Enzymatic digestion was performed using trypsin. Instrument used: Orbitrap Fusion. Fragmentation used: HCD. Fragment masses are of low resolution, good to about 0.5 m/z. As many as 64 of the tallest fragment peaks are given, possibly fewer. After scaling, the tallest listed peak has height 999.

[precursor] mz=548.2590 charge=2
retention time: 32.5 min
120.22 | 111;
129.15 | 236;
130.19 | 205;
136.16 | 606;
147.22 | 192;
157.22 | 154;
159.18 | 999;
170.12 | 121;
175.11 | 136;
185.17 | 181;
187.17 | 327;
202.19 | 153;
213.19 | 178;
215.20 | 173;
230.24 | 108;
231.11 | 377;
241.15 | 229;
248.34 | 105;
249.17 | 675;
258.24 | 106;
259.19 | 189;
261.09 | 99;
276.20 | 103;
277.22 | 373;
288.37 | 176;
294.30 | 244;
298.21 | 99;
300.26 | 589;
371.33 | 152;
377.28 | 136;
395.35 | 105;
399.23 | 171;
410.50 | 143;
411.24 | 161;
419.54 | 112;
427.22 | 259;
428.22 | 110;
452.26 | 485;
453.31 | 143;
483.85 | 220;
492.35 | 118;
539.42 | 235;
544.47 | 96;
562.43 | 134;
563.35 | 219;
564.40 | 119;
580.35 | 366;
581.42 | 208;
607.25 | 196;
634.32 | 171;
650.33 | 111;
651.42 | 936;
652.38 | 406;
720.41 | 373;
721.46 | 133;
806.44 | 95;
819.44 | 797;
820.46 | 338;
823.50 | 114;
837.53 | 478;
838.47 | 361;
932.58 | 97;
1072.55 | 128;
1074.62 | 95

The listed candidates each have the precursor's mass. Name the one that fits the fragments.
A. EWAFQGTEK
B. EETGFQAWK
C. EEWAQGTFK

Answer: C, EEWAQGTFK. b and y ions matched to peaks: 6 for A, 6 for B and 10 for C.

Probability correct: 0.99
Labelled peaks: 120.22 imm. F | 129.15 y1-H2O+ | 147.22 y1+ | 159.18 imm. W | 231.11 a2+ | 241.15 b2-H2O+ | 259.19 b2+ | 276.20 y2-H2O+ | 277.22 y2-NH3+ | 294.30 y2+ | 377.28 y3-H2O+ | 395.35 y3+ | 419.54 y7++ | 427.22 b3-H2O+ | 452.26 y4+ | 453.31 y4+ isotope | 483.85 y8++ | 539.42 precursor-H2O++ | 563.35 y5-NH3+ | 580.35 y5+ | 651.42 y6+ | 652.38 y6+ isotope | 837.53 y7+